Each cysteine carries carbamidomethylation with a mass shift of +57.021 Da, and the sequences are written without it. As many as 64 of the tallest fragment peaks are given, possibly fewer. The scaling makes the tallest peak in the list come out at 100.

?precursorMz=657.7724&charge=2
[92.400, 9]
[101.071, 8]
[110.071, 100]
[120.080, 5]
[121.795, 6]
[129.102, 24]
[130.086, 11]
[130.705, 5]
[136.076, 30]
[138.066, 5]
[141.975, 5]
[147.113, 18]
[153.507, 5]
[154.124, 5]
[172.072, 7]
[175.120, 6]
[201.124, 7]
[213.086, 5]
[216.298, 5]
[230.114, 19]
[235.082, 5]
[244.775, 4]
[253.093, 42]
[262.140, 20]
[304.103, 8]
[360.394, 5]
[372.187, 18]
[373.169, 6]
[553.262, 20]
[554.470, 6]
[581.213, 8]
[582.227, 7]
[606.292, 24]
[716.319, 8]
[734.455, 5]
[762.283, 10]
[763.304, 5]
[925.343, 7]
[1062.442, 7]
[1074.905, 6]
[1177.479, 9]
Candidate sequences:
* HDCSVYYQDK: 0.99
PTMs: only the fixed ones | Elemental formula: C56H79N15O20S | Theoretical neutral mass: 1313.5347 Da | Error: -3.3 ppm | Intensity explained: 68% | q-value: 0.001 | From protein: 3',5'-cyclic-nucleotide phosphodiesterase (HP_1042, O25683) | Residues: 248-257 | Neutral mass: 1313.530 Da | Order not shown by the fragments: C3-V5
Ions assigned:
147.113 y_1
262.140 y_2
553.262 y_4
716.319 y_5
1062.442 y_8
1177.479 y_9
253.093 b_2
762.283 b_6
925.343 b_7
129.102 y_1-H2O
130.086 y_1-NH3
372.187 y_3-H2O
373.169 y_3-NH3
235.082 b_2-H2O
581.213 b_5-H2O
101.071 immonium Q
110.071 immonium H
136.076 immonium Y

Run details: Recorded for this sample: organism: Helicobacter pylori. Proteins were digested with trypsin.